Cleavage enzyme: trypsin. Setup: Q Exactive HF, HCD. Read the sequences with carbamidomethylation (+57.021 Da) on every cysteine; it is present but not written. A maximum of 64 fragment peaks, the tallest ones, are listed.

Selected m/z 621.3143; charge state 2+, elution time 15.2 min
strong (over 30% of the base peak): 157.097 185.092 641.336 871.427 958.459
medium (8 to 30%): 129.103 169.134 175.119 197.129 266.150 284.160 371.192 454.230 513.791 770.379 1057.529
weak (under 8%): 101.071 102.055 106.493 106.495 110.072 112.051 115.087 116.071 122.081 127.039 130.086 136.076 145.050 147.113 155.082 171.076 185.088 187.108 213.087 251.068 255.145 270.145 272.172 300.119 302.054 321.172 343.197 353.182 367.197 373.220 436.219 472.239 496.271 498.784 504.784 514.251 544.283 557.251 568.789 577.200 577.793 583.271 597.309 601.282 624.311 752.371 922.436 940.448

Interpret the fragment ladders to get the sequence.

Precursor m/z 621.3143, charge 2+, neutral mass 1240.614 Da.

In the y series, reading runs from the C-terminus and begins at water plus a proton (19.018):
y1 175.119: +156.101 = R
y2 272.172: +97.053 = P
y3 373.220: +101.048 = T
y5 544.283: +171.063 = maybe G + N; order not shown
y6 641.336: +97.053 = P
y7 770.379: +129.043 = E
y8 871.427: +101.048 = T
y9 958.459: +87.032 = S
y10 1057.529: +99.070 = V
Mass difference, last y ion to MH+: 184.09 = maybe P + S; order not shown

b-ion ladder, read starting at the N-terminus, from a single proton (1.007):
b2 185.092: +184.085 = maybe P + S; order not shown
b3 284.160: +99.068 = V
b4 371.192: +87.032 = S
b5 472.239: +101.047 = T
b6 601.282: +129.043 = E

Combined: <184.085>VSTEP<171.063>TPR. These steps give only the mass of each gap.

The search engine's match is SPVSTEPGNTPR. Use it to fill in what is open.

184.085: SP, 184.085 by calculation
171.063: GN, 171.064 by calculation
Calculated mass 1240.605 Da; observed 1240.614 Da.

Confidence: confident
Labelled peaks:
102.055: imm(E)
155.082: PG internal
157.097: a(2)
169.134: PV-CO internal
175.119: y(1)
185.092: b(2)
187.108: VS internal
197.129: PV internal
255.145: y(2)-NH3
266.150: b(3)-H2O
272.172: y(2)
284.160: b(3)
321.172: y(6) 2+
343.197: a(4)
353.182: b(4)-H2O
371.192: b(4)
373.220: y(3)
436.219: y(8) 2+
454.230: b(5)-H2O
472.239: b(5)
514.251: PVSTE internal
544.283: y(5)
568.789: y(11)-H2O 2+
577.793: y(11) 2+
583.271: b(6)-H2O
601.282: b(6)
624.311: y(6)-NH3
641.336: y(6)
752.371: y(7)-H2O
770.379: y(7)
871.427: y(8)
940.448: y(9)-H2O
958.459: y(9)
1057.529: y(10)